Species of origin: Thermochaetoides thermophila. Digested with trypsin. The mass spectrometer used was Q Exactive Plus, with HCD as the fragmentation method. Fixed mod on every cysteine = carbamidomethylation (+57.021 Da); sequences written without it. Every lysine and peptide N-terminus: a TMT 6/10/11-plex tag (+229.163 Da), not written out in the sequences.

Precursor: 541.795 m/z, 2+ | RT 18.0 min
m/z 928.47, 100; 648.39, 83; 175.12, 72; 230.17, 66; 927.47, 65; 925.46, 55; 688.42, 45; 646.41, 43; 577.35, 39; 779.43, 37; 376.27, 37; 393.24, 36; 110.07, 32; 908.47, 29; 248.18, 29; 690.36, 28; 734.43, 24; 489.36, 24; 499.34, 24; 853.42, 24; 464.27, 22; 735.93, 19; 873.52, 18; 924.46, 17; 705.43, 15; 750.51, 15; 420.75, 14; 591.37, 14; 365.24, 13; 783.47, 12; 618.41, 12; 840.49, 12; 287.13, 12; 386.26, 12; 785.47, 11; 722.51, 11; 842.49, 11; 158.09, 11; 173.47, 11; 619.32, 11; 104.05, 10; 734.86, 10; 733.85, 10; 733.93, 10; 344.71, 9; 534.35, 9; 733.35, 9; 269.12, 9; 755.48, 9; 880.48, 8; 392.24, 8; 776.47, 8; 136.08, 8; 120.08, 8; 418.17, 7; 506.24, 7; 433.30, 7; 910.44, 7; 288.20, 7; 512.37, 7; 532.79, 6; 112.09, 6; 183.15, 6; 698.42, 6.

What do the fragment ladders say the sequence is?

The precursor at m/z 541.795, charge 2+, has a neutral mass of 1081.575 Da.

y-ion ladder, read starting at the C-terminus, from H2O plus a proton (19.018):
y1 175.12: +156.10 = R
y ion 506.24: +331.12 = a gap of unknown composition
y ion 619.32: +113.08 = L/I
y ion 690.36: +71.04 = A
Subtract the last y ion from the whole peptide (MH+): 392.22 = Y with the terminal +229.16

b ladder, starting at 1.007 for a proton, read from the N-terminus:
b1 393.24: +392.23 = Y with the terminal +229.16
b2 464.27: +71.03 = A
b3 577.35: +113.08 = L/I
b4 648.39: +71.04 = A
b5 779.43: +131.04 = M
b6 908.47: +129.04 = E
Final b -> MH+ less water: 156.10 = R

The spectrum is assigned to YALAMER, calculated mass 1081.579 Da. Caveat: nothing in these steps tells L from I.

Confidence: near certain
Identified fragments: 104.05 Imm-M | 112.09 Imm-R-NH3 | 136.08 Imm-Y | 158.09 y1-NH3 | 175.12 y1 | 230.17 tag ion | 287.13 y2-NH3 | 365.24 a1 | 393.24 b1 | 418.17 y3-NH3 | 464.27 b2 | 506.24 y4 | 532.79 precursor-H2O^2+ | 577.35 b3 | 619.32 y5 | 648.39 b4 | 690.36 y6 | 779.43 b5 | 880.48 a6 | 908.47 b6